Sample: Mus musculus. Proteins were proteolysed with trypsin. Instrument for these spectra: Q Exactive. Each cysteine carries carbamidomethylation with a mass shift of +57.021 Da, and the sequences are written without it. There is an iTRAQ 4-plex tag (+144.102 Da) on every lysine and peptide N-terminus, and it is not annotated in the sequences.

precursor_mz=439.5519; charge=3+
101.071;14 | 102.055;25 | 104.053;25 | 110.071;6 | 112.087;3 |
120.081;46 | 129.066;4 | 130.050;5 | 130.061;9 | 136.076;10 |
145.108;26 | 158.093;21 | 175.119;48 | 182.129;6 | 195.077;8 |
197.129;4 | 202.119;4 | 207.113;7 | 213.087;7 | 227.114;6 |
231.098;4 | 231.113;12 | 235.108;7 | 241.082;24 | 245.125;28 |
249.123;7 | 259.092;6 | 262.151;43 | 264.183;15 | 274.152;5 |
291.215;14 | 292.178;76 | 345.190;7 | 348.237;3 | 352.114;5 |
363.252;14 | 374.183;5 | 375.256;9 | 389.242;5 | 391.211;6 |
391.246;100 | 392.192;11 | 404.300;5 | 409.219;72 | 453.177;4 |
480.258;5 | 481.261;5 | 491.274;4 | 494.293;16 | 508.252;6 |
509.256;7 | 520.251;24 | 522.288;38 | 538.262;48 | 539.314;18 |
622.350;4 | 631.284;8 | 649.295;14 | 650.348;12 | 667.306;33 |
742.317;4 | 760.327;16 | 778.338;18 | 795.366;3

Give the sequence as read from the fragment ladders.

The precursor ion (m/z 439.5519, charge 3+) has a neutral mass of 1315.634 Da.

Reading from the C-terminal end, the y series starts at water plus a proton (19.018):
y1 175.119: +156.101 = R
y2 262.151: +87.032 = S
y3 409.219: +147.068 = F
y4 538.262: +129.043 = E
y5 667.306: +129.044 = E
y6 795.366: +128.060 = Q
Spacing between the final y ion and MH+: 521.28 = a stretch that the mass alone does not identify

Start at 1.007 (a proton) and follow the b series from the N-terminus:
b1 292.178: +291.171 = F with the terminal +144.10
b2 391.246: +99.068 = V
b3 522.288: +131.042 = M
b4 650.348: +128.060 = Q

The peptide that matches is FVMQEEFSR, with a calculated mass of 1315.635 Da.

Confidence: very strong
Fragment matches: imm. Q = 101.07 | imm. E = 102.06 | imm. M = 104.05 | imm. R-NH3 = 112.09 | imm. F = 120.08 | tag ion = 145.11 | y1-NH3 = 158.09 | y1 = 175.12 | FS-CO internal = 207.11 | EE-CO internal = 231.10 | FS internal = 235.11 | EE-H2O internal = 241.08 | y2-NH3 = 245.13 | EE internal = 259.09 | y2 = 262.15 | a1 = 264.18 | b1 = 292.18 | a2 = 363.25 | y3-H2O = 391.21 | b2 = 391.25 | y3-NH3 = 392.19 | y3 = 409.22 | a3 = 494.29 | y4-H2O = 520.25 | b3 = 522.29 | y4 = 538.26 | a4 = 622.35 | y5-H2O = 649.30 | b4 = 650.35 | y5 = 667.31 | y6-NH3 = 778.34 | y6 = 795.37